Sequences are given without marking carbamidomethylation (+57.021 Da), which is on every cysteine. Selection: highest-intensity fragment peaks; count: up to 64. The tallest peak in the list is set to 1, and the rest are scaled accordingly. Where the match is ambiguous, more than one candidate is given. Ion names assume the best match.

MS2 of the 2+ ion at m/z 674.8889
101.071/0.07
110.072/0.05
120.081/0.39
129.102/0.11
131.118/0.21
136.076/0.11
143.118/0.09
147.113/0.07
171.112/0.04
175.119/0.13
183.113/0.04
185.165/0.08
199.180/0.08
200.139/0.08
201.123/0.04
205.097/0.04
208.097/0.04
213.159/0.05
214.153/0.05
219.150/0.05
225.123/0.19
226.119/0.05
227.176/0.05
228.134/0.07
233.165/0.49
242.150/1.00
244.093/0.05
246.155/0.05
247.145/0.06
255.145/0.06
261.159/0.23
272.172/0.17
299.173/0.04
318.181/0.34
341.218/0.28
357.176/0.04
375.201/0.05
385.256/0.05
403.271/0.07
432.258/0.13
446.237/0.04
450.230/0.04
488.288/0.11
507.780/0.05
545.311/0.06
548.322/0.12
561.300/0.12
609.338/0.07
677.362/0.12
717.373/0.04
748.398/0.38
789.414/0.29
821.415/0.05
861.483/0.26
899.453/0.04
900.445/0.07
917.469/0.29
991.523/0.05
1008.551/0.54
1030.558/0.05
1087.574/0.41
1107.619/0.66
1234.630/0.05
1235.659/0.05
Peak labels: y1 +R at 175.12, y2 +P at 272.17, y3 +L at 385.26, y4 +Y at 548.32, y5 +E at 677.36, y6 +A at 748.40, y7 +I at 861.48, y8 +F at 1008.55, y9 +V at 1107.62, b2 +IQ at 242.15, b3 +V at 341.22, b4 +F at 488.29, y2-NH3 at 255.15, y8-NH3 at 991.52, y9-H2O(2+) at 545.31, y10-H2O(2+) at 609.34, b2-NH3 at 225.12, a2 at 214.15, int(QV-CO) at 200.14, int(VF-CO) at 219.15, int(QV) at 228.13, int(VF) at 247.15, int(QVF) at 375.20, Imm-Q at 101.07, Imm-F at 120.08, Imm-Y at 136.08
Leading candidate: IQVFIAEYLPR
Match confidence: 90%
Modifications: none | Elemental formula: C65H101N15O16 | Monoisotopic mass: 1347.7551 Da | Precursor mass error: +6.1 ppm | Bond coverage: 9 of 10 | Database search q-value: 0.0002 | Residues whose order the peaks leave open: I1-Q2
Apparently also in the isolation window: IFGLQDLESVAR, 2+, precursor 674.37. Ions: y2 at 246.16, b2 at 261.16, b3 at 318.18, y4 at 432.26, y5 at 561.30, y7 at 789.41, y8 at 917.47, y9 at 1030.56, y10 at 1087.57

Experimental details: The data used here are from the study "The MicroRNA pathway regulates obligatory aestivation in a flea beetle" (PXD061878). The sample was sourced from Psylliodes chrysocephalus. Conditions of this sample: material: whole body, adult females (pool of 4). Enzymatic digestion was performed using trypsin. Spectra were acquired by HCD fragmentation; the instrument was Q Exactive.